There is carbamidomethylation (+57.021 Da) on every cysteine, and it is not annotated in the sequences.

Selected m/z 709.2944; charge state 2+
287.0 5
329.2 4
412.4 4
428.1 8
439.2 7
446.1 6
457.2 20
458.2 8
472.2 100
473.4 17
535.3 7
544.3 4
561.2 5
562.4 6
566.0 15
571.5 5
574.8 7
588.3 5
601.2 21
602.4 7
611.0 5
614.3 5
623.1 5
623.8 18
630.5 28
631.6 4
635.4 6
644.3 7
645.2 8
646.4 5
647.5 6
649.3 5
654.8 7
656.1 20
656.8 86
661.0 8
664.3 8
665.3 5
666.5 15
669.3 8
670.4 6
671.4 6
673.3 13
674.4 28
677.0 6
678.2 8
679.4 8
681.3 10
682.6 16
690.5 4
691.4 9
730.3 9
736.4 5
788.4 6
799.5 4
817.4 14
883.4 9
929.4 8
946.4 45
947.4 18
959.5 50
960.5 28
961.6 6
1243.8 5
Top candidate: [+43.0058]-DESANQEEPEAR
Chance of being right: 0.85
Modifications: carbamylation on the N-terminus
Molecular formula: C54H84N18O27
Mass error: -0.8 ppm
Intensity explained: 35%
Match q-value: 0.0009
Source protein: Vasodilator-stimulated phosphoprotein (VASP, P50552)
Protein positions: 287-298
Observed mass: 1416.574 Da
Matched peaks:
y4: 472.2
y5 +E: 601.2
y6 +E: 730.3
y10++: 566.0
y11++ +E: 630.5
b4: 446.1
b7 +NQE: 817.4
b8 +E: 946.4
b4-H2O: 428.1
b8-NH3: 929.4
y4 iso1: 473.4
y5 iso1: 602.4
b8 iso1: 947.4

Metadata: Organism of origin: Homo sapiens. Experimental condition: strain: 38HK (HPV38 E6/E7-transformed keratinocytes); material: nuclear protein extract; extract: tandem affinity purification (IgG then calmodulin). The protein sample was treated with trypsin for digestion. Peptides were fragmented with CID and the spectra were recorded on LTQ Orbitrap Elite. The fragment scans are low resolution (about ±0.5 m/z).